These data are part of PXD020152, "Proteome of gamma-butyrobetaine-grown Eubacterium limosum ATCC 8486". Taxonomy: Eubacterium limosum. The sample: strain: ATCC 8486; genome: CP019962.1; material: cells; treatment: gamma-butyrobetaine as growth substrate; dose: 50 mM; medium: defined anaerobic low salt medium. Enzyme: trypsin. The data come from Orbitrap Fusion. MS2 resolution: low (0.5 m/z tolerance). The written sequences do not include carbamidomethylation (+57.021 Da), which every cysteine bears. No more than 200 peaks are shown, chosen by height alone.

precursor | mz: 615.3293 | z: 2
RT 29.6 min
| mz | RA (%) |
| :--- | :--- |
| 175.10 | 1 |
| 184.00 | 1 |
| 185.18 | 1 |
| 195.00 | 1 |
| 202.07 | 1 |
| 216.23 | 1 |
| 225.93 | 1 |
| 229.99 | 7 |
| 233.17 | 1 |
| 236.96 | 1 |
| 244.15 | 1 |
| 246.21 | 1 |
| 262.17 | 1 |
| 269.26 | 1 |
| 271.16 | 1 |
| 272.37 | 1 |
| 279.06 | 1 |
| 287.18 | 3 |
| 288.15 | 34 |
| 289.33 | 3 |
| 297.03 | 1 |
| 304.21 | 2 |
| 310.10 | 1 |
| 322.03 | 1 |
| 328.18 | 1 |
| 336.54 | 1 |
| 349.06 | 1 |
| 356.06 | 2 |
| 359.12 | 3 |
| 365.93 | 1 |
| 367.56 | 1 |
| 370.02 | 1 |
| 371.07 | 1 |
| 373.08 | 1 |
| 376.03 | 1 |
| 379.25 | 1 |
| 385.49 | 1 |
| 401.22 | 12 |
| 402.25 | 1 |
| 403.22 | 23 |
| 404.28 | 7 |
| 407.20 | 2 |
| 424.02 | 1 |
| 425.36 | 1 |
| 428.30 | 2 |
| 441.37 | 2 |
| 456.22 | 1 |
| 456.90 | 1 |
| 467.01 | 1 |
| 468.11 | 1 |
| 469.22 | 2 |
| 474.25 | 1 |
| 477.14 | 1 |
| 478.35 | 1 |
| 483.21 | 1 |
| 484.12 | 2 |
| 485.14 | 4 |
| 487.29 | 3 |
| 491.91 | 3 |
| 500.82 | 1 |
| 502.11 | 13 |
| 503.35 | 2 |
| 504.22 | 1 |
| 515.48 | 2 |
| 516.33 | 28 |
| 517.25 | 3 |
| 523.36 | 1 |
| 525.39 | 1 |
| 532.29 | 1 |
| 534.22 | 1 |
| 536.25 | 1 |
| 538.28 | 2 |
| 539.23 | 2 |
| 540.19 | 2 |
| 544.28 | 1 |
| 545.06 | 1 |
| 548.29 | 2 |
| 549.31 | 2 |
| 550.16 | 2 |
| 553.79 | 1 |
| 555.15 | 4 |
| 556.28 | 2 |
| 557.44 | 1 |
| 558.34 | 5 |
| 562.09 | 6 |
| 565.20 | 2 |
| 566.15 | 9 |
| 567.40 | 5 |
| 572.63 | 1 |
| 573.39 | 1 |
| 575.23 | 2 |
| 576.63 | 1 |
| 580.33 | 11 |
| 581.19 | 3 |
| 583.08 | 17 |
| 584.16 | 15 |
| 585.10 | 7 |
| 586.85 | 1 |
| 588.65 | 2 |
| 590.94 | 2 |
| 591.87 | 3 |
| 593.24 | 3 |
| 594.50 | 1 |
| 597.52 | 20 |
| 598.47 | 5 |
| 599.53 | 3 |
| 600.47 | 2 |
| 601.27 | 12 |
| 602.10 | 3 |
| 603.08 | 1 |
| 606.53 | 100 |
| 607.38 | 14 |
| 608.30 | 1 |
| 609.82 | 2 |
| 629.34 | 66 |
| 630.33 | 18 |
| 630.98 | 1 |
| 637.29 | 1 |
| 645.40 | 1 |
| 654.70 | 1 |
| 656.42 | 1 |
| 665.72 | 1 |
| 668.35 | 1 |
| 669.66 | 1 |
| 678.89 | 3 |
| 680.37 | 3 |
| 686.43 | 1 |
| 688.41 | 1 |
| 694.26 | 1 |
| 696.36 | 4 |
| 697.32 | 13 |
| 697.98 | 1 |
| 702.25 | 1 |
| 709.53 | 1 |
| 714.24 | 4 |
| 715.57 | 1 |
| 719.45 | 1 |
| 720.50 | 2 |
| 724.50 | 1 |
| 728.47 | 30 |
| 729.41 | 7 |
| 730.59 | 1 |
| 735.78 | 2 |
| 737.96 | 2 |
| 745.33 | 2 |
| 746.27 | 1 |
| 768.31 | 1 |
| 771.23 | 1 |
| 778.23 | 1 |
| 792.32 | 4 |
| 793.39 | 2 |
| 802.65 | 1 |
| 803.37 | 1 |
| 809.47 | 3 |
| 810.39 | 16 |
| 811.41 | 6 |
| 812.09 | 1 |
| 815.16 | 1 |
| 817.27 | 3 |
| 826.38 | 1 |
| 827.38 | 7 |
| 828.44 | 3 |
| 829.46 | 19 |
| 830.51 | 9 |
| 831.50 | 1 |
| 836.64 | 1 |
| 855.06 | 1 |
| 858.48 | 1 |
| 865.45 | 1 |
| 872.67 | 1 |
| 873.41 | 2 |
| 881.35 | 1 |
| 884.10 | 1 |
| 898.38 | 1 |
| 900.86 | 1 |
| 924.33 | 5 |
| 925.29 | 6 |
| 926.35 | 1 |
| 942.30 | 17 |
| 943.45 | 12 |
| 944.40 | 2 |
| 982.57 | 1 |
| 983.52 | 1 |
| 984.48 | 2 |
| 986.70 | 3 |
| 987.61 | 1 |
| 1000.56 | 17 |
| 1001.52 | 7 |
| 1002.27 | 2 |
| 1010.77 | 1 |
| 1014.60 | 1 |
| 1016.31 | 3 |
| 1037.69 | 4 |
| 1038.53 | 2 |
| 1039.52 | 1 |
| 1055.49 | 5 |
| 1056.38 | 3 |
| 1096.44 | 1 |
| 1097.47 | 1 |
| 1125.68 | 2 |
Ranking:
* NDGNTVLLDIR, 99%
Mods: none; Precursor mass error: +2.3 ppm; Explained intensity: 61%
Peak identities:
m/z 229.99: b2
m/z 287.18: b3
m/z 288.15: y2
m/z 401.22: b4
m/z 402.25: b4 M+1
m/z 403.22: y3
m/z 404.28: y3 M+1
m/z 484.12: b5-H2O
m/z 485.14: b5-NH3
m/z 502.11: b5
m/z 516.33: y4
m/z 517.25: y4 M+1
m/z 558.34: y10^2
m/z 601.27: b6
m/z 602.10: b6 M+1
m/z 606.53: precursor-H2O^2
m/z 629.34: y5
m/z 630.33: y5 M+1
m/z 696.36: b7-H2O
m/z 697.32: b7-NH3
m/z 714.24: b7
m/z 728.47: y6
m/z 729.41: y6 M+1
m/z 809.47: b8-H2O
m/z 810.39: b8-NH3
m/z 827.38: b8
m/z 828.44: b8 M+1
m/z 829.46: y7
m/z 830.51: y7 M+1
m/z 924.33: b9-H2O
m/z 925.29: b9-NH3
m/z 926.35: b9-NH3 M+1
m/z 942.30: b9
m/z 1000.56: y9
m/z 1001.52: y9 M+1
m/z 1055.49: b10
m/z 1056.38: b10 M+1